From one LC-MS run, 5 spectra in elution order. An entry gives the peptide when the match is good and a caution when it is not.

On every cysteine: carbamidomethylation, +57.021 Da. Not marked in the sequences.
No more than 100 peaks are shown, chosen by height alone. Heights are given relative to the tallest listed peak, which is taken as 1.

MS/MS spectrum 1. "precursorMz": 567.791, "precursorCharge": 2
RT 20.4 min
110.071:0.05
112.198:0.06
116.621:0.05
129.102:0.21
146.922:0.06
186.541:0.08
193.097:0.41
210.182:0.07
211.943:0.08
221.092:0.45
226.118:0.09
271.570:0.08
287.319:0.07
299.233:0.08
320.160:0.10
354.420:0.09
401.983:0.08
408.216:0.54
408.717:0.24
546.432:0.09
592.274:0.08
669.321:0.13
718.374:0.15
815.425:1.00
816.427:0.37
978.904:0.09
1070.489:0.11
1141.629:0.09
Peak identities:
| m/z | ion |
|---|---|
| 718.374 | y6 |
| 815.425 | y7 +P |
| 408.216 | y7^2 |
| 221.092 | b2 +GY |
| 320.160 | b3 +V |
| 129.102 | y1-18 |
| 193.097 | a2 |
| 669.321 | int(PAEENK) |
| 408.717 | y7^2 13C |
| 816.427 | y7 13C |
Rank 1: GYVPAEENKK, probability 90%
Monoisotopic mass: 1133.5717 Da
Intensity explained: 72%
Organism: Flavobacterium johnsoniae
Observed mass: 1133.567 Da
Residues the ladder does not order: G1-Y2, A5-K10

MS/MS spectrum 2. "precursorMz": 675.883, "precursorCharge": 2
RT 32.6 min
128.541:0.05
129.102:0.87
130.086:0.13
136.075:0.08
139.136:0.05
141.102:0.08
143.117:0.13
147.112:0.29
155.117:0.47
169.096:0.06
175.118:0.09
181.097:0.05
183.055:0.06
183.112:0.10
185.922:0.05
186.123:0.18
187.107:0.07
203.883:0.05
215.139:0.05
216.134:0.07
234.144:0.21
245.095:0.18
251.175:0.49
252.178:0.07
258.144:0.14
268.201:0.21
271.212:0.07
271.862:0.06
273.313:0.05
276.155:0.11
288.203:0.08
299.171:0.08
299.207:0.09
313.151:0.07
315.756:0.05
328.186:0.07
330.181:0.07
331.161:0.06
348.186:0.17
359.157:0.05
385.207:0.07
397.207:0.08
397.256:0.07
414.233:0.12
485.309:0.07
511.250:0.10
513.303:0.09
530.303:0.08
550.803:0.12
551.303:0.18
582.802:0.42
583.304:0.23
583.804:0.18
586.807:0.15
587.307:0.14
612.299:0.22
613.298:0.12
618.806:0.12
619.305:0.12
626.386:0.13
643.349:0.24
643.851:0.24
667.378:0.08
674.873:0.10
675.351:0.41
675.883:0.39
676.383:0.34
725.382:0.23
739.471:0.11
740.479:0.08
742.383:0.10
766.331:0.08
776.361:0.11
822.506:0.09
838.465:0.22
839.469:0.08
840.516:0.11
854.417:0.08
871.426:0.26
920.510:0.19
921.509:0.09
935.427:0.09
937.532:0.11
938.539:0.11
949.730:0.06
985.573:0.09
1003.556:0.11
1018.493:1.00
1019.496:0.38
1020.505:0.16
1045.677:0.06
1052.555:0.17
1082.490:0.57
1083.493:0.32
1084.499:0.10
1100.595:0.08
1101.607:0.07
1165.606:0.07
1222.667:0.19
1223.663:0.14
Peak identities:
| m/z | ion |
|---|---|
| 147.112 | y1 +K |
| 234.144 | y2 +S |
| 348.186 | y3 +N |
| 511.250 | y4 +Y |
| 612.299 | y5 +T |
| 725.382 | y6 +I |
| 838.465 | y7 +I |
| 937.532 | y8 +V |
| 1052.555 | y9 +D |
| 1222.667 | y11 +GI |
| 186.123 | b2 +KG |
| 299.207 | b3 +I |
| 414.233 | b4 +D |
| 513.303 | b5 +V |
| 626.386 | b6 +I |
| 739.471 | b7 +I |
| 840.516 | b8 +T |
| 129.102 | y1-18 |
| 130.086 | y1-17 |
| 216.134 | y2-18 |
| 331.161 | y3-17 |
| 920.510 | y8-17 |
| 169.096 | b2-17 |
| 397.207 | b4-17 |
| 822.506 | b8-18 |
| 985.573 | b9-18 |
| 1100.595 | b10-17 |
| 550.803 | b10-17^2 |
| 271.212 | a3 |
| 485.309 | a5 |
| 675.883 | parent^2 |
| 328.186 | int(IDV) |
| 385.207 | int(GIDV) |
| 136.075 | Y immonium |
| 613.298 | y5 13C |
| 676.383 | parent^2 13C |
| 740.479 | b7 13C |
| 839.469 | y7 13C |
| 921.509 | y8-17 13C |
| 938.539 | y8 13C |
| 1101.607 | b10-17 13C |
| 1223.663 | y11 13C |
Rank 1: KGIDVIITYNSK, probability 99%
Monoisotopic mass: 1349.7555 Da
Intensity explained: 41%
Organism: Flavobacterium johnsoniae
Observed mass: 1349.751 Da
Residues the ladder does not order: none

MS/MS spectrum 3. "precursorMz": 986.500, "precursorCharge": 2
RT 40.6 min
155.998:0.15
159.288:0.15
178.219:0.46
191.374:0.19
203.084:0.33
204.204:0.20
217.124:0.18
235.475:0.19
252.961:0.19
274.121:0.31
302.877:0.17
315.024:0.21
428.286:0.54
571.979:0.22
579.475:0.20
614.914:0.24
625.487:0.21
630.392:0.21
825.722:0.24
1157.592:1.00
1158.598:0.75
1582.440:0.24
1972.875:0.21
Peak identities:
| m/z | ion |
|---|---|
| 428.286 | y4 |
| 1157.592 | y10 |
| 203.084 | b2 +AM |
| 274.121 | b3 +A |
| 1158.598 | y10 13C |
Rank 1: AMALNNSIPNEFNQPAIK, probability 60% / another sequence or form, probability 40%
Observed mass: 1970.985 Da

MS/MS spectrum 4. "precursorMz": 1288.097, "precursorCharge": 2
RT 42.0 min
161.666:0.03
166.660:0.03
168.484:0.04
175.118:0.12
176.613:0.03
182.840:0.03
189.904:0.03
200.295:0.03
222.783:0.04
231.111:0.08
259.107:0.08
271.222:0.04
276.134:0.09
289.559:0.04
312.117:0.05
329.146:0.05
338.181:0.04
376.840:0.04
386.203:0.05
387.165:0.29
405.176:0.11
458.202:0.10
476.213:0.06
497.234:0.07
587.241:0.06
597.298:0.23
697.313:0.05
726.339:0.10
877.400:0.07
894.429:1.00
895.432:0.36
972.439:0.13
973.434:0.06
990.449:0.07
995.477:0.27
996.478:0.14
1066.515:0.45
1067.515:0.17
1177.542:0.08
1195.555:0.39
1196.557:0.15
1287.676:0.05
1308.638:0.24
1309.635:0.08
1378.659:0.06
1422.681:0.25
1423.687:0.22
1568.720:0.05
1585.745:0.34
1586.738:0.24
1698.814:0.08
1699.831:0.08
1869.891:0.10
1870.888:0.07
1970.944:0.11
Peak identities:
| m/z | ion |
|---|---|
| 175.118 | y1 +R |
| 338.181 | y2 +Y |
| 597.298 | y5 +GTT |
| 726.339 | y6 +E |
| 894.429 | y8 +PA |
| 995.477 | y9 +T |
| 1066.515 | y10 +A |
| 1195.555 | y11 +E |
| 1308.638 | y12 +L |
| 1422.681 | y13 +N |
| 1585.745 | y14 +Y |
| 1698.814 | y15 +L |
| 1869.891 | y17 +GN |
| 1970.944 | y18 +T |
| 405.176 | b3 +EFQ |
| 476.213 | b4 +A |
| 990.449 | b9 |
| 877.400 | y8-17 |
| 1177.542 | y11-18 |
| 1568.720 | y14-17 |
| 259.107 | b2-18 |
| 387.165 | b3-18 |
| 458.202 | b4-18 |
| 587.241 | b5-18 |
| 972.439 | b9-18 |
| 276.134 | int(FQ) |
| 329.146 | int(QAE) |
| 386.203 | int(TGNL) |
| 895.432 | y8 13C |
| 973.434 | b9-18 13C |
| 996.478 | y9 13C |
| 1067.515 | y10 13C |
| 1196.557 | y11 13C |
| 1309.635 | y12 13C |
| 1423.687 | y13 13C |
| 1586.738 | y14 13C |
| 1699.831 | y15 13C |
| 1870.888 | y17 13C |
Rank 1: EFQAETGNLYNLEATPAEGTTYR, probability 99%
Monoisotopic mass: 2574.1874 Da
Intensity explained: 90%
Organism: Flavobacterium johnsoniae
Observed mass: 2574.179 Da
Residues the ladder does not order: E1-Q3, G7-N8, P16-A17, G19-T21

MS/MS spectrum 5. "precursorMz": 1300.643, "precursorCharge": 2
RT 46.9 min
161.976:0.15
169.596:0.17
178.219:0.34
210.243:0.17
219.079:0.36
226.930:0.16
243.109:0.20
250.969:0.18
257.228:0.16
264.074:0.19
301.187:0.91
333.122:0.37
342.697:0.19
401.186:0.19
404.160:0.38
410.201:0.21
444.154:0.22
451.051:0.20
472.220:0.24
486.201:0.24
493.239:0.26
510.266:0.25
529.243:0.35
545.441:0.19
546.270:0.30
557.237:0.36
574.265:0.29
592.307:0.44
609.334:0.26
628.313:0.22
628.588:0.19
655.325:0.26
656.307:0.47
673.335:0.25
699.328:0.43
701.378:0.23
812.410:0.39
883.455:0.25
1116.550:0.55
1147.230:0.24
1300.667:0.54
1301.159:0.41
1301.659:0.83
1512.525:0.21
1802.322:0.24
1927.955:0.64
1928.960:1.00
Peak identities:
| m/z | ion |
|---|---|
| 301.187 | y3 +PGK |
| 701.378 | y7 |
| 1116.550 | y11 |
| 1927.955 | y19 |
| 219.079 | b2 +M(+15.99)A |
| 333.122 | b3 +N |
| 404.160 | b4 +A |
| 574.265 | b6 +GL |
| 673.335 | b7 +V |
| 444.154 | b5-17 |
| 510.266 | b6-64 |
| 557.237 | b6-17 |
| 609.334 | b7-64 |
| 655.325 | b7-18 |
| 656.307 | b7-17 |
| 546.270 | a6 |
| 243.109 | int(NAG) |
| 1928.960 | y19 13C |
Rank 1: M(+15.99)ANAGLVPSDVTQAIAEQSLESAPGK, probability 90%
Monoisotopic mass: 2599.2799 Da
Intensity explained: 48%
Organism: Flavobacterium johnsoniae
Observed mass: 2599.271 Da
Residues the ladder does not order: M1-A2, G5-L6, P8-I15, A16-S19, L20-A23, P24-K26

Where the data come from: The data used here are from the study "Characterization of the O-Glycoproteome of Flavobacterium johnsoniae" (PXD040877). The sample material stems from Flavobacterium johnsoniae UW101. Recorded for this sample: strain: UW101; extract: SDS-PAGE gel bands, trypsin digest. Digestion was done with trypsin. Acquired on Orbitrap Fusion Lumos.